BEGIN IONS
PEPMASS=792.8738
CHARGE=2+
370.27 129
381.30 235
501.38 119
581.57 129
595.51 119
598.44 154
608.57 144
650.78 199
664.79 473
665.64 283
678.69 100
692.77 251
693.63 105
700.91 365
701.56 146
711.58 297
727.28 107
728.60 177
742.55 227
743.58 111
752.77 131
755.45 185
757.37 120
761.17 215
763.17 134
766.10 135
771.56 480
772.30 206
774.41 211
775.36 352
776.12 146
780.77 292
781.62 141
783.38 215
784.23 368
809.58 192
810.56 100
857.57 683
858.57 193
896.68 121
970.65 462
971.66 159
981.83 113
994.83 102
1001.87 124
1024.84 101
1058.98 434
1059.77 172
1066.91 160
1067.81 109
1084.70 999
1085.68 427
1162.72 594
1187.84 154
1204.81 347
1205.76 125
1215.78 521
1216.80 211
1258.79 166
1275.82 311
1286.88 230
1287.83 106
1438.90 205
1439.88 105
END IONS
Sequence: ALNAMNLDM[+15.9949]DVAYK 0.99
Elemental formula: C67H109N17O23S2
Error: +0.4 ppm
Intensity explained: 52%
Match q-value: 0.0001
Residues the ladder does not order: A1-L2, D10-V11
Fragment assignments: b4 at 370.27; y3 at 381.30; b5 at 501.38; y5 at 595.51; b6-NH3 at 598.44; y10++ at 608.57; y12++ at 700.91; b7-NH3 at 711.58; b7 at 728.60; y6 at 742.55; y6 13C at 743.58; precursor-H2O++ at 784.23; y7 at 857.57; y7 13C at 858.57; y8 at 970.65; y8 13C at 971.66; y9 at 1084.70; y9 13C at 1085.68; b11 at 1204.81; b11 13C at 1205.76; y10 at 1215.78; y10 13C at 1216.80; b12-NH3 at 1258.79; b12 at 1275.82; y11 at 1286.88; y11 13C at 1287.83; b13 at 1438.90; b13 13C at 1439.88

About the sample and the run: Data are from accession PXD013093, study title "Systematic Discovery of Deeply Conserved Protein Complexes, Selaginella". The sample is from Selaginella moellendorffii. Experimental condition: run type: fraction series; material: green tissue; extract: native protein extract, size exclusion chromatography; fraction: SEC fraction 26. The proteins were cleaved with trypsin. Mass spectrometer: Orbitrap Fusion Lumos. Expect fragment mass errors of up to 0.5 m/z.